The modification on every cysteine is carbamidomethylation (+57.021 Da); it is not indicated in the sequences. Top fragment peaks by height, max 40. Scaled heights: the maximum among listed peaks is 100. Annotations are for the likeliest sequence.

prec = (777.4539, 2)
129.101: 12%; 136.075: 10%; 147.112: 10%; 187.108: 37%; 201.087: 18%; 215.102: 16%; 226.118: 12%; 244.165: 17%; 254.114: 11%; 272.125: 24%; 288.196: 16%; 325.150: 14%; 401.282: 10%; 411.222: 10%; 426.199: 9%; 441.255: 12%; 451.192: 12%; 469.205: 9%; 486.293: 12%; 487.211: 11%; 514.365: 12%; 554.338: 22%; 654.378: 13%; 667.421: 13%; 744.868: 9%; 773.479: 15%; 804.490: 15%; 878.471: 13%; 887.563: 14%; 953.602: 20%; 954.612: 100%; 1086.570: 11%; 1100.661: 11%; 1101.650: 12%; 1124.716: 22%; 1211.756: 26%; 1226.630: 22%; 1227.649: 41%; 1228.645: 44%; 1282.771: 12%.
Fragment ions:
288.196,y2+ +HK[+4.0251]
401.282,y3+ +I
514.365,y4+ +I
954.612,y8+
1124.716,y10+ +GL
1211.756,y11+ +S
201.087,b2+ +EA
272.125,b3+ +A
487.211,b6+ +ASG
254.114,b3-H2O+
325.150,b4-H2O+
469.205,b6-H2O+
441.255,int. PLMV
554.338,int. PLMVI
667.421,int. PLMVII
Peptide: EAAASGLPLMVIIHK[+4.0251]
ID confidence: 99%
Could also be: none
PTMs: a SILAC label on K15; Elemental formula: C70H116[2H]4N18O19S; Theoretical neutral mass: 1552.8949 Da; Matched intensity: 44%; Cleavages seen: 9 of 14; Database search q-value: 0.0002; Precursor neutral mass: 1552.893 Da; Residues whose order the peaks leave open: E1-A2, P8-V11, H14-K15

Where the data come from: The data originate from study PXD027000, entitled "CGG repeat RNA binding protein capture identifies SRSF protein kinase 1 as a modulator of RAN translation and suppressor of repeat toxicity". Material from Homo sapiens was analysed. Conditions of this sample: strain: HEK293T; material: cells; extract: FLAG pull-down of PP7-tagged RNA. Protein digestion was performed with trypsin. Acquisition: HCD on Orbitrap Fusion.